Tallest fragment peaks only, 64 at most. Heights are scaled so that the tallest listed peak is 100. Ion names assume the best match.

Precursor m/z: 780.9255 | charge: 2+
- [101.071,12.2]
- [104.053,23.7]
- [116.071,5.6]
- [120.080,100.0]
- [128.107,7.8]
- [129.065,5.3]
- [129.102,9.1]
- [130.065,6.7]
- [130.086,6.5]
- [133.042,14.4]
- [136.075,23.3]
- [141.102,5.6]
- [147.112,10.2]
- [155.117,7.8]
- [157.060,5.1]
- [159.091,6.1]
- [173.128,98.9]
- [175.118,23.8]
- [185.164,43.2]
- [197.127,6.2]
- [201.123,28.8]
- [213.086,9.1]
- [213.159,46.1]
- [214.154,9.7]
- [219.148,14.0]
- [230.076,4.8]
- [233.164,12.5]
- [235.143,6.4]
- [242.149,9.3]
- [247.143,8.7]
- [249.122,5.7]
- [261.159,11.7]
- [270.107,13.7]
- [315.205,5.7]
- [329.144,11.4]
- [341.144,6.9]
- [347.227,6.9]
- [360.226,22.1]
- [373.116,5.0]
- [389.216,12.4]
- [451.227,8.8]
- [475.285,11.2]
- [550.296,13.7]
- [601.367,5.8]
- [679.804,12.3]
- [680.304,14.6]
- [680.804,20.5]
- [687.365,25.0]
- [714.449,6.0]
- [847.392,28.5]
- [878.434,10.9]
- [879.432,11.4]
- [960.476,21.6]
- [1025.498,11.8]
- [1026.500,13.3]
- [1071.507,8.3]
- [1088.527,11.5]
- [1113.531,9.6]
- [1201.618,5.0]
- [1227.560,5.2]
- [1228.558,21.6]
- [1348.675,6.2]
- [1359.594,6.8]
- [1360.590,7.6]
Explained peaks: y1 +K at 147.112, y3 +SI at 347.227, y5 +GA at 475.285, y7 +PD at 687.365, y8 +C[+57.0215] at 847.392, y9 +I at 960.476, y10 +Q at 1088.527, y11 +L at 1201.618, y12 +F at 1348.675, b2 +IV at 213.159, b3 +F at 360.226, b5 +LQ at 601.367, b6 +I at 714.449, y1-H2O at 129.102, y1-NH3 at 130.086, y10-NH3 at 1071.507, a2 at 185.164, internal PDG at 270.107, internal PDGA at 341.144, internal C[+57.0215]PD at 373.116, internal FLQ at 389.216, immonium Q at 101.071, immonium F at 120.080, immonium C(cam) at 133.042
Proposed sequence: IVFLQIC[+57.0215]PDGASIK, confident
Elemental formula: C71H117N17O20S
Backbone bonds with an ion: 9 of 13
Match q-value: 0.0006
Source protein: ADF-H domain-containing protein (Bma-unc-60, A0A0H5S2I1)
Position in protein: 104-117
Measured neutral mass: 1559.836 Da
Stretches of unproven order: I1-V2, P8-D9, G10-A11, S12-I13

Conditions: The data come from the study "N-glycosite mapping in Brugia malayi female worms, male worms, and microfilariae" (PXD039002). Sample origin: Brugia malayi. Sample conditions: material: microfilariae; time: microfilariae; treatment: PNGase F deglycosylation in 18O water; extract: total tryptic peptides (no enrichment). Proteolysis was carried out with trypsin. MS instrument: Q Exactive | fragmentation: HCD.